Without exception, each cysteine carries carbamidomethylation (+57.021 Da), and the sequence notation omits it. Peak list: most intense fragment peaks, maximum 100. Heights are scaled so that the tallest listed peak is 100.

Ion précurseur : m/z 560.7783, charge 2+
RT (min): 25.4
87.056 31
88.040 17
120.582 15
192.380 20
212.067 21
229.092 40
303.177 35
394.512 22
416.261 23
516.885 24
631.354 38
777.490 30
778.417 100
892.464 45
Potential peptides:
#1 NNNFNTIAGR (0.99)
Modifications: none
Molecular formula: C46H73N17O16
Share of listed intensity explained: 72%
Backbone bonds with an ion: 5 of 9
Measured neutral mass: 1119.542 Da
What each peak is: 778.417 -> y7, 892.464 -> y8, 229.092 -> b2, 631.354 -> y6, 303.177 -> y3, 87.056 -> a1, 416.261 -> y4, 212.067 -> b2-NH3

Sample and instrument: Taxonomy: Paramecium tetraurelia. The proteins were cleaved with trypsin. Tandem mass spectra were obtained on timsTOF Pro 2.